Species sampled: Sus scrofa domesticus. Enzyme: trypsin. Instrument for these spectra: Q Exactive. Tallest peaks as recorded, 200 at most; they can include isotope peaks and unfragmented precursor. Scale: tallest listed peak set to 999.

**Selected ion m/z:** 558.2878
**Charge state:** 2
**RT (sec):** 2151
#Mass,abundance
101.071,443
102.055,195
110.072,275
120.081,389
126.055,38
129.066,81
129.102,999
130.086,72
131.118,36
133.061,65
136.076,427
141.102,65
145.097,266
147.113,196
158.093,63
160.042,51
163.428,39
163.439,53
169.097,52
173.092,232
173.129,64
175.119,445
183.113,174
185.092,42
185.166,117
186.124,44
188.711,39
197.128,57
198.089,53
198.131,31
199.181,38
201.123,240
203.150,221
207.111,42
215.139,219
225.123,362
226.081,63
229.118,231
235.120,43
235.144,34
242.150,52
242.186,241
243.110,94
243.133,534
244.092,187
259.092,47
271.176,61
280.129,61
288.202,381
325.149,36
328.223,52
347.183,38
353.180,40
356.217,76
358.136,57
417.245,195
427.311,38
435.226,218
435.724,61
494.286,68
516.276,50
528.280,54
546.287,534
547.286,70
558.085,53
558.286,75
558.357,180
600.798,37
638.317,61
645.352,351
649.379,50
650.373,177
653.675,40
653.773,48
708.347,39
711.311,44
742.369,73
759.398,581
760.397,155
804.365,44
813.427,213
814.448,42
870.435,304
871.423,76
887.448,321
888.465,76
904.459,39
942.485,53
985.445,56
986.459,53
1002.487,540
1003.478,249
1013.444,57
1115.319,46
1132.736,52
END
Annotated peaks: 759.398 (y6), 1002.487 (y8), 546.287 (y4), 175.119 (y1), 101.071 (immonium Q), 288.202 (y2), 645.352 (y5), 887.448 (y7), 870.435 (y7-NH3), 201.123 (a2), 229.118 (b2), 435.226 (y7-H2O++), 102.055 (immonium E), 417.245 (y3), 760.397 (y6 M+1), 558.286 (precursor++), 742.369 (y6-NH3), 547.286 (y4 M+1), 158.093 (y1-NH3), 435.724 (y7-H2O++ M+1), 271.176 (y2-NH3), 358.136 (int DQN), 985.445 (y8-NH3), 528.280 (y4-H2O)
Top hit: IDQNVEELR
Reliability: 0.99
Monoisotopic mass: 1114.5619 Da
Intensity explained: 41%
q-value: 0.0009
Measured neutral mass: 1114.561 Da
Stretches of unproven order: none